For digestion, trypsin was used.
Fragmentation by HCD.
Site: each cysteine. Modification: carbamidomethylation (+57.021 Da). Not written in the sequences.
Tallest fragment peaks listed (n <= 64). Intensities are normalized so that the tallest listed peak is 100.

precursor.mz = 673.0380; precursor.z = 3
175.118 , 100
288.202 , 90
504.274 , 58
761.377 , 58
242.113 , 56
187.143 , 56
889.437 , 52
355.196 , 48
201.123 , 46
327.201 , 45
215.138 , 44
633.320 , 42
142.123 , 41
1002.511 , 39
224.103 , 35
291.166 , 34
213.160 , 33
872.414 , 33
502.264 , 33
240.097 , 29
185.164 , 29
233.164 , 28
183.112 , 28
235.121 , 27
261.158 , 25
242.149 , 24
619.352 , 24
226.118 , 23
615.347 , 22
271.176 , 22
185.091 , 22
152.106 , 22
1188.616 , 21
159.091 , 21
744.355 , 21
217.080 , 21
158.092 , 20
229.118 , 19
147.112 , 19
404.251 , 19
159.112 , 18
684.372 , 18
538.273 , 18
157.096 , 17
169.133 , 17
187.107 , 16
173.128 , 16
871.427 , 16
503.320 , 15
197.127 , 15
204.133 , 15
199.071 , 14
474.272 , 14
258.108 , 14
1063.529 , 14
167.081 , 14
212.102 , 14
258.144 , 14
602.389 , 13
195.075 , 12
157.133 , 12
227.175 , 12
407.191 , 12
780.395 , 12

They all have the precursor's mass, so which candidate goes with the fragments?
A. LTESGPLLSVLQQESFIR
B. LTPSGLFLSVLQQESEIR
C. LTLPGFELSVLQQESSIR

Option B, LTPSGLFLSVLQQESEIR.

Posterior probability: 99%
Peak annotations: y1 = 175.12, y2 = 288.20, y4 = 504.27, y5 = 633.32, y6 = 761.38, y7 = 889.44, y8 = 1002.51, y10 = 1188.62, b2 = 215.14, y1-NH3 = 158.09, y2-NH3 = 271.18, y6-NH3 = 744.36, y7-H2O = 871.43, y7-NH3 = 872.41, b2-H2O = 197.13, a2 = 187.14, int. PSG-H2O = 224.10, int. PSG = 242.11, int. SGL = 258.14, int. PSGL = 355.20, int. PSGLF = 502.26, int. PSGLFL = 615.35